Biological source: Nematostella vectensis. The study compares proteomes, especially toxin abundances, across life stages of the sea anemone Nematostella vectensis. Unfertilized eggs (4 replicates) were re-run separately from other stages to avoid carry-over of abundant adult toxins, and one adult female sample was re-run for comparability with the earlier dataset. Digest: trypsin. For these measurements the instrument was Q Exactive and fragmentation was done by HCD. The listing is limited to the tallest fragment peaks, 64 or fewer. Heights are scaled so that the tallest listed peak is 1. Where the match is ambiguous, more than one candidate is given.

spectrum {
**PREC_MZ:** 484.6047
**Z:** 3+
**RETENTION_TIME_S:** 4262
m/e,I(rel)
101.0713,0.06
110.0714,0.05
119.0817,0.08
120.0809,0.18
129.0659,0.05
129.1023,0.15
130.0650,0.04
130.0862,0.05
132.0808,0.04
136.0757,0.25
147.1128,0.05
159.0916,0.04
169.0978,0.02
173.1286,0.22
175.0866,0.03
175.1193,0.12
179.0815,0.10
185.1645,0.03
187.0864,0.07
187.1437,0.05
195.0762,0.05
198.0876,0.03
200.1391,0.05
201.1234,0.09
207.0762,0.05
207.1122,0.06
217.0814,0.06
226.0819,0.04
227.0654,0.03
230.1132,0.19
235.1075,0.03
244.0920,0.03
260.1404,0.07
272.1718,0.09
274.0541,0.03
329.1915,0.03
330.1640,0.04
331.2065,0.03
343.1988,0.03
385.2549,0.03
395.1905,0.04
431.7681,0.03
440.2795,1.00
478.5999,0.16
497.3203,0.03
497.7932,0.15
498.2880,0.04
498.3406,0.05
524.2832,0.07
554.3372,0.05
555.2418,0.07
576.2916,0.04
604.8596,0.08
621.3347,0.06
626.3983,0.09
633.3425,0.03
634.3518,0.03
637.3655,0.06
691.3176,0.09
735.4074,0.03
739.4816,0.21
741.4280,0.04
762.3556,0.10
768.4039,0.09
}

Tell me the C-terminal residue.
R (arginine).

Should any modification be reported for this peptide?
No, none.

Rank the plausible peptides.
QDTLDPALLRPGR
Estimated probability: 99%
Other contenders: -

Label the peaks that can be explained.
175.1193  y1
329.1915  y3
440.2795  y8++
497.7932  y9++
554.3372  y10++
604.8596  y11++
244.0920  b2
431.7681  y8-NH3++
226.0819  b2-H2O
227.0654  b2-NH3
555.2418  b5-H2O
101.0713  a1
478.5999  prec-H2O+++
330.1640  internal DTL

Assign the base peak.
The annotation at m/z 440.2795 is y8++, which stands for the last 8 residues (PALLRPGR), charge 2+.

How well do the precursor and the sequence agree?
From the calculated m/z, 484.6037, an error of +2.1 ppm follows.

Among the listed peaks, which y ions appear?
y1, y3, y8, y9, y10 and y11.